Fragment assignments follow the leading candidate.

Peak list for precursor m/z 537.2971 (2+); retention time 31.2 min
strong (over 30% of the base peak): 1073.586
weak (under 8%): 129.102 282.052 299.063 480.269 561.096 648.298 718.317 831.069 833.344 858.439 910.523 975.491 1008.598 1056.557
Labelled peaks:
m/z 648.298: y6+
m/z 1073.586: precursor+
Candidates, best first:
  RLRPPSQGY | 60%
Measured neutral mass: 1072.580 Da

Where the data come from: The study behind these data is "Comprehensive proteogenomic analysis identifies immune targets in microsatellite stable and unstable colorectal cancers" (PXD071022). Sample origin: Homo sapiens. Frozen tumour tissue was homogenised and lysed in CHAPS. MHC I complexes were immunoprecipitated with W6/32, eluted with acid and peptides desalted on C18 stage tips. Runs used a nanoLC Aurora 25 cm C18 column with a 106 min gradient on an Orbitrap Ascend in DDA mode. Conditions of this sample: material: primary tumor tissue (colon); clinical group: colorectal adenocarcinoma; extract: HLA class I peptides (W6/32 immunoprecipitation). There was no protease digestion in this experiment. Measurements were performed with Orbitrap Ascend as the instrument.